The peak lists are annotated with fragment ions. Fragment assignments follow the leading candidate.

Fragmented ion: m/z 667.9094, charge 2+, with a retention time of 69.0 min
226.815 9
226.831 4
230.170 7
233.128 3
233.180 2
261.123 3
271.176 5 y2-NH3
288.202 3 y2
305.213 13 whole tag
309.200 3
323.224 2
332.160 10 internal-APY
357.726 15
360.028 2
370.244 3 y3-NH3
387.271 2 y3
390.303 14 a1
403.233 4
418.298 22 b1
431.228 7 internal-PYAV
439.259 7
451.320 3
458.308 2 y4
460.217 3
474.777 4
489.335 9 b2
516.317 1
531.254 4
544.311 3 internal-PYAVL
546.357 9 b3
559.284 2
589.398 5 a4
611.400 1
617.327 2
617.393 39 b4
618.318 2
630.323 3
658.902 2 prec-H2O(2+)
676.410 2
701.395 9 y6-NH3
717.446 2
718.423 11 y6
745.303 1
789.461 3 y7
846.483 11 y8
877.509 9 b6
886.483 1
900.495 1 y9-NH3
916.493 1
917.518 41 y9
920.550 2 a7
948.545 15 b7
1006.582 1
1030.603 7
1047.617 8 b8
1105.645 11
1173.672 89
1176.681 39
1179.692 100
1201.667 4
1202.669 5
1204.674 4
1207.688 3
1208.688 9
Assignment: [TMTpro]-IAGAPYAVLR
Assignment confidence: almost certain
Alternatives: nothing close
Modified residues: a TMTpro tag on the N-terminus
Chemical formula: C56[13C]7H104N14[15N]2O15
Share of listed intensity explained: 41%
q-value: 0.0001
From protein: Peptidase (B9G79_10305, A0A1Z3N8Y4)
Protein's organism: Bdellovibrio bacteriovorus
Neutral mass: 1333.804 Da
Residues the ladder does not order: P5-Y6, L9-R10

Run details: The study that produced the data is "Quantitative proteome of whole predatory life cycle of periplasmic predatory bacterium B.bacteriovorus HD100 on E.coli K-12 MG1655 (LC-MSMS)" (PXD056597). Sample origin: Bdellovibrio bacteriovorus HD100. Sample conditions: strain: HD100 and K-12 MG1655; material: cell pellet; genotype: wild type; medium: Ca/HEPES buffer. The protease used was trypsin. Source instrument: Orbitrap Fusion Lumos.